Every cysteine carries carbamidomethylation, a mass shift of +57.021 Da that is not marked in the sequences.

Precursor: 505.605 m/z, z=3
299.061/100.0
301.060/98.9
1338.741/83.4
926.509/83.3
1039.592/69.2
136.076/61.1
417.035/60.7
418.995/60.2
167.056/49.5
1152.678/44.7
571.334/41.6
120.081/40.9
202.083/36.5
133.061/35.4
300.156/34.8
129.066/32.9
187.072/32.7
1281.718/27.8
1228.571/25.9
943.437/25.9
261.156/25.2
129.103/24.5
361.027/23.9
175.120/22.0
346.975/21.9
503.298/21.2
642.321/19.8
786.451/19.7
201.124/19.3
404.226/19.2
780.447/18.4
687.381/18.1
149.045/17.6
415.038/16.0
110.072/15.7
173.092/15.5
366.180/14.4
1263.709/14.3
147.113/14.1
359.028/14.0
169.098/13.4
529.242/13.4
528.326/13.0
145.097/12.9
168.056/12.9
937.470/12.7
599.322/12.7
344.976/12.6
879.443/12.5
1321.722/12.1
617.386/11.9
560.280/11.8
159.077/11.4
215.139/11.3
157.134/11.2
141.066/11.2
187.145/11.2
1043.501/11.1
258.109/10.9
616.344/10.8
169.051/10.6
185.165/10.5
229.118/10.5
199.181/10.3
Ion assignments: none made
Sequences that fit: unassigned
Measured neutral mass: 1513.793 Da

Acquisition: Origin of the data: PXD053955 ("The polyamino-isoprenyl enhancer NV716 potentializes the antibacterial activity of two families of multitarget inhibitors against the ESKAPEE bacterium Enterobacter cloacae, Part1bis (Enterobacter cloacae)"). Derived from Enterobacter cloacae. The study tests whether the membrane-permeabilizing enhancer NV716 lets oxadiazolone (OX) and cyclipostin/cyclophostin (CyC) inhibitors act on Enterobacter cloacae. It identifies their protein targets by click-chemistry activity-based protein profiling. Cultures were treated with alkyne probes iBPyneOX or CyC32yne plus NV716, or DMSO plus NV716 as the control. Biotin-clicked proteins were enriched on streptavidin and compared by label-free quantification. Recorded for this sample: strain: ATCC 23355; material: cell lysate; extract: streptavidin enrichment of click-labelled proteins. Protease used: trypsin. Run on Q Exactive Plus. Note that fragments of known charge are reported as if singly charged.